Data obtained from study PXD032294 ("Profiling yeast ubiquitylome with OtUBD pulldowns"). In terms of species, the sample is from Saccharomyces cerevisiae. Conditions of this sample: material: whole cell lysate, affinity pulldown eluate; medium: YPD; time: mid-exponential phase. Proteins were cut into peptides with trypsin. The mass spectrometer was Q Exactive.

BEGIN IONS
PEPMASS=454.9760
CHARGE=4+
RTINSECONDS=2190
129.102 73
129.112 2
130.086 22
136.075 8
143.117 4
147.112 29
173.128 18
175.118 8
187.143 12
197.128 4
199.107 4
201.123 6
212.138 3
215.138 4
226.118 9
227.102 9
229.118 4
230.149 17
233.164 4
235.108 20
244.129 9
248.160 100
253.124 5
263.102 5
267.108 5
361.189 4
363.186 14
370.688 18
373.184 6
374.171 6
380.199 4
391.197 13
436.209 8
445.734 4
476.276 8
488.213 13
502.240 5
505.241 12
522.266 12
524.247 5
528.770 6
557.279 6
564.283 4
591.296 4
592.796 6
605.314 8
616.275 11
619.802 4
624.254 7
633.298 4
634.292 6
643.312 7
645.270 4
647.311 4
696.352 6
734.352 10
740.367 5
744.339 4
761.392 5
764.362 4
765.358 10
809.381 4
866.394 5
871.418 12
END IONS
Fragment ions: y1 147.11, y2 248.16, y3 363.19, y4 476.28, y5 605.31, y6 734.35, y7 871.42, y7(2+) 436.21, y8(2+) 557.28, y9(2+) 592.80, b2 244.13, b3 391.20, b4 505.24, b4(2+) 253.12, b5 633.30, y1-H2O 129.10, y1-NH3 130.09, y2-H2O 230.15, b2-H2O 226.12, b2-NH3 227.10, b3-H2O 373.18, b3-NH3 374.17, b4-NH3 488.21, b5-NH3 616.28, int ID-CO 201.12, int ID 229.12, int DF-CO 235.11, int DF 263.10, int HE 267.11
Putative IDs:
1) KDFNQAK[GG]HEEIDTK | very likely, 90%
PTMs: a diglycine remnant of ubiquitin on K7
Calculated mass: 1815.8751 Da
Error: -0.1 ppm
Explained intensity: 68%
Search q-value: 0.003
Neutral mass: 1815.875 Da